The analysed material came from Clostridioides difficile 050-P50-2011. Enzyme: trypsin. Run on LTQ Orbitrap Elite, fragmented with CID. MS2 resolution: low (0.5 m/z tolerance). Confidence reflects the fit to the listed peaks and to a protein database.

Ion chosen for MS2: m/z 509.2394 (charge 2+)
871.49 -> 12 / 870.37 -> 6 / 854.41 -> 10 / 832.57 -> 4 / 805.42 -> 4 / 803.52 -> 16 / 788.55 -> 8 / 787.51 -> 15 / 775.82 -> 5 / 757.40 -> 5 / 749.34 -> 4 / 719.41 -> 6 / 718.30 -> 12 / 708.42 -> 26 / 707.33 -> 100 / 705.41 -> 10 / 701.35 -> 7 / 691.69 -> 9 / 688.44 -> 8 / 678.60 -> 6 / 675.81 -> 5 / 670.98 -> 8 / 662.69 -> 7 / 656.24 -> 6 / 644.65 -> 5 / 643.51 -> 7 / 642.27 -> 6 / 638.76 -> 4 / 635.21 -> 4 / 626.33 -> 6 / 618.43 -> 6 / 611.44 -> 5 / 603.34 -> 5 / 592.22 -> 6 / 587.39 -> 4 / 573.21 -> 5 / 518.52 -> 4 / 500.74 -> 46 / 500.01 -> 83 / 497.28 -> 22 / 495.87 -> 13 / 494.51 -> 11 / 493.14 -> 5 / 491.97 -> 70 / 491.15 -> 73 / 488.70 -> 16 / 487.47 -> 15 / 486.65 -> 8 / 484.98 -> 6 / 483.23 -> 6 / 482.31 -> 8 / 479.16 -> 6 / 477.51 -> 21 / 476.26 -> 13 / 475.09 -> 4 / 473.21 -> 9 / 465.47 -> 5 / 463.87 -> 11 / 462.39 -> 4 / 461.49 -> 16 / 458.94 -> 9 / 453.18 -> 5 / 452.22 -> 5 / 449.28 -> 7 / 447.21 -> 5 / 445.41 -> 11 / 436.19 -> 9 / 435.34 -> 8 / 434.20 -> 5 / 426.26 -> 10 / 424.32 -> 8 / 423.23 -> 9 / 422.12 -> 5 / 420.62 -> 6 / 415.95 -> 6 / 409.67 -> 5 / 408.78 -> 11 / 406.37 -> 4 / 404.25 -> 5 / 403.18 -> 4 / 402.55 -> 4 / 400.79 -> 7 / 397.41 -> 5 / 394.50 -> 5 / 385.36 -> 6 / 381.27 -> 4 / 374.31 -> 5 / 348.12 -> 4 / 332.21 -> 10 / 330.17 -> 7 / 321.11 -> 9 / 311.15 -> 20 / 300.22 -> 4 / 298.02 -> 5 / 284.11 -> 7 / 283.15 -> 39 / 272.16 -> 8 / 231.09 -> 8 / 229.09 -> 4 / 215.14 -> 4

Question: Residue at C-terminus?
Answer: Lysine, symbol K.

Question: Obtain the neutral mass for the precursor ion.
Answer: The value is 1016.464 Da, the product of (m/z − 1.00728) and 2.

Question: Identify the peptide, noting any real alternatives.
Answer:
* FYDM(ox)IGQK (very strong)

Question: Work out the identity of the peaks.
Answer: 283.15 a2, 311.15 b2, 332.21 y3, 426.26 b3, 445.41 y4, 500.01 parent-H2O++, 573.21 b4, 707.33 y6, 708.42 y6 13C, 854.41 b7-NH3, 870.37 y7, 871.49 b7